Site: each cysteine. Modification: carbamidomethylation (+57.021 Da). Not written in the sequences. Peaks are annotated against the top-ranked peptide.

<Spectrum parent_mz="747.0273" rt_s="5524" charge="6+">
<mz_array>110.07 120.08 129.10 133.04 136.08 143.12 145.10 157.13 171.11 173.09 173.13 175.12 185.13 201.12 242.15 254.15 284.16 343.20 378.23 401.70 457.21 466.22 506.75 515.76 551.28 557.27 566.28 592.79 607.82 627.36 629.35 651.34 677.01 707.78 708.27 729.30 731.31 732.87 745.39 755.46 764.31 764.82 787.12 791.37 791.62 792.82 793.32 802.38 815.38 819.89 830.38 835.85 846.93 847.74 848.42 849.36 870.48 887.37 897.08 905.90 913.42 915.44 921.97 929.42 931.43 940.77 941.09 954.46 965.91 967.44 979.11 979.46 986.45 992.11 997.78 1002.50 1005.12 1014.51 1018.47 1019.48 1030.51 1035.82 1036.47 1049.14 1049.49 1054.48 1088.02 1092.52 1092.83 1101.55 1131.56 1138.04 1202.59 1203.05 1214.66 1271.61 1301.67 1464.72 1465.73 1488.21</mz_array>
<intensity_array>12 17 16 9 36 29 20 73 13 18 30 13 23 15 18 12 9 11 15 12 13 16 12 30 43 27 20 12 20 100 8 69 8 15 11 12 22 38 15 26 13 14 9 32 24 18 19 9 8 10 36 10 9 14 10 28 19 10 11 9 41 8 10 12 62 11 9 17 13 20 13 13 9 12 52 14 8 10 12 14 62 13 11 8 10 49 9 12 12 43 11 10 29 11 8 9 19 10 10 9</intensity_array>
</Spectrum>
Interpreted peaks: 175.12 is y1+, 627.36 is y5+, 755.46 is y6+, 378.23 is y6++, 870.48 is y7+, 1101.55 is y9+, 551.28 is y9++, 607.82 is y10++, 1301.67 is y11+, 651.34 is y11++, 1464.72 is y12+, 732.87 is y12++, 846.93 is y14++, 1019.48 is y17++, 1088.02 is y18++, 1203.05 is y20++, 802.38 is y20+++, 897.08 is y22+++, 940.77 is y23+++, 979.11 is y24+++, 1035.82 is y26+++, 1092.52 is y28+++, 185.13 is b2+, 731.31 is b6+, 830.38 is b7+, 931.43 is b8+, 466.22 is b8++, 1030.51 is b9+, 515.76 is b9++, 1131.56 is b10+, 566.28 is b10++, 1202.59 is b11+, 967.44 is b26+++, 1005.12 is b27+++, 913.42 is b8-H2O+, 457.21 is b8-H2O++, 506.75 is b9-H2O++, 557.27 is b10-H2O++, 592.79 is b11-H2O++, 157.13 is a2+, 1002.50 is a9+, 143.12 is internal IG-CO, 145.10 is internal TA-CO, 171.11 is internal IG, 173.09 is internal TA, 173.13 is internal VT-CO, 201.12 is internal VT, 242.15 is internal AIG, 343.20 is internal TAIG, 110.07 is H immonium, 120.08 is F immonium, 133.04 is C(cam) immonium, 136.08 is Y immonium, 1465.73 is y12+ M+1
Peptide: ALCDRDVTVTAIGIGDMFHETHESEN(deam)LYSIACDKPQQVR (prob. 0.45); else ALCDRDVTVTAIGIGDMFHETHESENLYSIACDKPQQVR as its M+1 isotope (prob. 0.40)
Taxon: Mus musculus

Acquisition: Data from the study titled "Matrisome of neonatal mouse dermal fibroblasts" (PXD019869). Source species: Mus musculus. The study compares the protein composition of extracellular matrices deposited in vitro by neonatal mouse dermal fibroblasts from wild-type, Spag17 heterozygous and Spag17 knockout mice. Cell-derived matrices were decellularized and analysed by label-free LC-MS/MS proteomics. Sample details: material: extracellular matrix deposited by neonatal dermal fibroblasts; genotype: wild type; extract: decellularized matrix, urea solubilized, deglycosylated, Lys-C/trypsin digest. Digestion was done with trypsin. Instrument used: LTQ Orbitrap Velos.